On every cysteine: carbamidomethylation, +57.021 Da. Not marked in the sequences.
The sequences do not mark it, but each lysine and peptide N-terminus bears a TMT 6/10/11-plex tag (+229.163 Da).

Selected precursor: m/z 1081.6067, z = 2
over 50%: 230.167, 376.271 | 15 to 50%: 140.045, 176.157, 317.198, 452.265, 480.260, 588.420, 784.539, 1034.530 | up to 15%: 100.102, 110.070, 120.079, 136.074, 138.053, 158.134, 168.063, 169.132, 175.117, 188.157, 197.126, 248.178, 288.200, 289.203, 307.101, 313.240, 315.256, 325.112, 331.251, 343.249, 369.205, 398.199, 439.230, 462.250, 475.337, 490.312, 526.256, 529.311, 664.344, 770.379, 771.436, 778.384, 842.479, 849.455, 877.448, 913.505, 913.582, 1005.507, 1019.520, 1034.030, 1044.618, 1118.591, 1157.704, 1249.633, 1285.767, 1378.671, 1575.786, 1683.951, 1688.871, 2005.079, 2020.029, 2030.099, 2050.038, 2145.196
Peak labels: 376.27 (y_1), 475.34 (y_2), 588.42 (y_3), 784.54 (y_5), 913.58 (y_6), 1044.62 (y_7), 1157.70 (y_8), 1285.77 (y_9), 317.20 (b_1), 480.26 (b_2), 664.34 (b_4), 778.38 (b_6), 877.45 (b_7), 1005.51 (b_8), 1118.59 (b_9), 1249.63 (b_10), 1378.67 (b_11), 462.25 (b_2-H2O), 289.20 (a_1), 452.27 (a_2), 849.46 (a_7), 169.13 (int. PV-CO), 197.13 (int. PV), 398.20 (int. PSGGV), 526.26 (int. PSGGVQ), 136.07 (imm Y), 230.17 (tag ion)
Candidate: SYPSGGVQLMEPVLVK
Reliability: 0.90
Modified residues: only the fixed ones
Theoretical neutral mass: 2161.2223 Da
Mass error: -10.8 ppm
Protein match: Importin N-terminal domain-containing protein (NEMVEDRAFT_v1g248196, A7SZB4)
Species: Nematostella vectensis
Neutral mass: 2161.199 Da
Residues the ladder does not order: P3-S4, P12-V13

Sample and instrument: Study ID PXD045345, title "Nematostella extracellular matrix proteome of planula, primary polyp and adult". The analysed material came from Nematostella vectensis. Conditions of this sample: material: decellularized mesoglea (extracellular matrix). Protease for the digest: trypsin. Run on Q Exactive.